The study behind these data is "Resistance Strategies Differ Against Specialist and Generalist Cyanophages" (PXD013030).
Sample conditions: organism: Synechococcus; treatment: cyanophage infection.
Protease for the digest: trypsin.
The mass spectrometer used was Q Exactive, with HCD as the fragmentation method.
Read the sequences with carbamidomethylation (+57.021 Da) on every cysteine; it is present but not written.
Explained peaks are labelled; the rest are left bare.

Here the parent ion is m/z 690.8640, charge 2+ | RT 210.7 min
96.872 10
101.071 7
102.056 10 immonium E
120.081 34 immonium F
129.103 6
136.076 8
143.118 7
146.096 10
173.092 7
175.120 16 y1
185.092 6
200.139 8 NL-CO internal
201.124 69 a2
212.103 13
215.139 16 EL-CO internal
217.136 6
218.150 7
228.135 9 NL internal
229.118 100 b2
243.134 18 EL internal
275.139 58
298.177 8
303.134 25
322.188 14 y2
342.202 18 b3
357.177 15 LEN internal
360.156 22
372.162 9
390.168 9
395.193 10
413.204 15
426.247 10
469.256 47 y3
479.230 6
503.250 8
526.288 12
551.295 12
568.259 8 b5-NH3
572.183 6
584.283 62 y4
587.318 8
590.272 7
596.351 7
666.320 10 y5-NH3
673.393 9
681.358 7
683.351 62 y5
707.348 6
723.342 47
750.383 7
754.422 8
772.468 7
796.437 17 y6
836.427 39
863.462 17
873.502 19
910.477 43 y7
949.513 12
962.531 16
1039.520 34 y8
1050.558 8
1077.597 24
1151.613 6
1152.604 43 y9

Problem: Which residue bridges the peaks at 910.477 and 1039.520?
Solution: The match is glutamate (E): gap 129.043, residue mass 129.043.

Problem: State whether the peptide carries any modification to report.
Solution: Yes. Present: deamidation on N8.

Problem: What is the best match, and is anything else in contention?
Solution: VELENLVN(+0.98)FFR [99%]